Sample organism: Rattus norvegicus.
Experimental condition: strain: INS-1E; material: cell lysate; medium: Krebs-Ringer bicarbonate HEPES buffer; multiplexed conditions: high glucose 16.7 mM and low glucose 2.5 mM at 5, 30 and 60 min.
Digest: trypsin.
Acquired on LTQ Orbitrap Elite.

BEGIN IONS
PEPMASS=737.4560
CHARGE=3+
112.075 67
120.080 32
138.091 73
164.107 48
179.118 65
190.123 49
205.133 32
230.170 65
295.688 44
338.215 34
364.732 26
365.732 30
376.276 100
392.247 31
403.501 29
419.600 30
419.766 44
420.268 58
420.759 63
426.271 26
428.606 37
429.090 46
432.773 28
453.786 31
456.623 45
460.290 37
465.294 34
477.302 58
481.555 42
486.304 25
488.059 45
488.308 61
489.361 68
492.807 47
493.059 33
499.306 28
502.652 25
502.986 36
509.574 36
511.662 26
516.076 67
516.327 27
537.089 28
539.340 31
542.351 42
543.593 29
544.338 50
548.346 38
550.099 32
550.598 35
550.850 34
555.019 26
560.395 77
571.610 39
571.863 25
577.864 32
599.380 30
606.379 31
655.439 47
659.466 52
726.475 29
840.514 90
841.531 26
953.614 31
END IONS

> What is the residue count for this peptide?
The peptide is 19 residues long.

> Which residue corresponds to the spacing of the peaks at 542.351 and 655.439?
The two peaks differ by 113.088; this matches leucine or isoleucine (L/I), residue mass 113.084.

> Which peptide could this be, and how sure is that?
(+229.16)-AVAAIAGGLVDAEALVALK(+229.16)
Confidence in the match: high, 99%
Other contenders: none

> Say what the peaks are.
230.170 tag ion, 376.276 y1, 489.361 y2, 542.351 b4, 560.395 y3, 655.439 b5, 659.466 y4, 726.475 b6, 840.514 b8, 953.614 b9

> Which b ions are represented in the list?
b4, b5, b6, b8 and b9.

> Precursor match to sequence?
m/z calculated: 737.4557. Resulting error: +0.5 ppm.